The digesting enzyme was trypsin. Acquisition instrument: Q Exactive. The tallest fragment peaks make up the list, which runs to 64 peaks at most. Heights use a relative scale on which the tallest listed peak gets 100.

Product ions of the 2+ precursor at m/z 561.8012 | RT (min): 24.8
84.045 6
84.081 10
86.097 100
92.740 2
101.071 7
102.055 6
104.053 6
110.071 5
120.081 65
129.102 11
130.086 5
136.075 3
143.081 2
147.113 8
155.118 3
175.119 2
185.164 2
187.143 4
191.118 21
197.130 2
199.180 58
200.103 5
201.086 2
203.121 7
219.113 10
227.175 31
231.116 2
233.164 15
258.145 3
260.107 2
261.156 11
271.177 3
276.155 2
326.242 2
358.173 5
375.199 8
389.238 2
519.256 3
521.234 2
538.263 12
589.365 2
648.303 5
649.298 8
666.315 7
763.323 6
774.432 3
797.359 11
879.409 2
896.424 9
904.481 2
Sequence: LIVMQYNGGK [confident, 99%]
Elemental formula: C50H83N13O14S; Calculated mass: 1121.5903 Da; Error: -2.2 ppm; Explained intensity: 65%; Cleavages seen: 7 of 9; Residues whose order the peaks leave open: none
Ions assigned: 84.045: imm. Q-NH3, 84.081: imm. K-NH3, 86.097: imm. L/I, 101.071: imm. Q, 104.053: imm. M, 129.102: y1-H2O, 130.086: y1-NH3, 136.075: imm. Y, 147.113: y1, 199.180: a2, 203.121: internal-VM-CO, 227.175: b2, 231.116: internal-VM, 260.107: internal-MQ, 261.156: y3, 326.242: b3, 358.173: y4-NH3, 375.199: y4, 521.234: y5-NH3, 538.263: y5, 649.298: y6-NH3, 666.315: y6, 797.359: y7, 879.409: y8-NH3, 896.424: y8